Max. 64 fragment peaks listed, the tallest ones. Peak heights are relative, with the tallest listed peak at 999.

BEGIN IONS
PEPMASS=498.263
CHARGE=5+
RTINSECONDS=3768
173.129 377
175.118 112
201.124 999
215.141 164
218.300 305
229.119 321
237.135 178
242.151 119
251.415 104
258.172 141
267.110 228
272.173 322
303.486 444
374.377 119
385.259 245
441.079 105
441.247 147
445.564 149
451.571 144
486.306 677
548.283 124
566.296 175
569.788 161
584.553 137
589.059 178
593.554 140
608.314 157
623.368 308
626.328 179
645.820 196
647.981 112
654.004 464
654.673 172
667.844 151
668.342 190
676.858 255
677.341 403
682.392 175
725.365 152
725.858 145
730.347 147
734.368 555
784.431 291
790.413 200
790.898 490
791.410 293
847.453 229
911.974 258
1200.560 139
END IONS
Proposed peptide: VESLVHEILDTLERDDHTLPR
Reliability: 99%
Molecular formula: C107H175N31O37
Monoisotopic mass: 2486.2765 Da
Share of listed intensity explained: 55%
Bond coverage: 13 of 20
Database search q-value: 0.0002
From protein: Protein HGH1 homolog (CG6073, Q9VBG6)
Position in protein: 124-144
Protein's organism: Drosophila melanogaster
Observed mass: 2486.279 Da
Ions assigned: y1 = 175.118 | y2 = 272.173 | y3 = 385.259 | y4 = 486.306 | y5 = 623.368 | y9++ = 569.788 | y10++ = 626.328 | y11++ = 676.858 | y11+++ = 451.571 | y12++ = 734.368 | y14++ = 847.453 | y15++ = 911.974 | y15+++ = 608.314 | y16+++ = 654.004 | b2 = 229.119 | y11-H2O++ = 667.844 | y11-NH3++ = 668.342 | y12-H2O++ = 725.365 | y12-NH3++ = 725.858 | a2 = 201.124 | int TL = 215.141 | int VH = 237.135 | int HE = 267.110

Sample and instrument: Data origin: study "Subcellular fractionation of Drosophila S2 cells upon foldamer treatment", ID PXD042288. Sample from Drosophila melanogaster. The sample: material: cultured cells; medium: Schneider's Drosophila medium; time: 48 h. The digesting enzyme was trypsin. MS instrument: Q Exactive HF | fragmentation: HCD.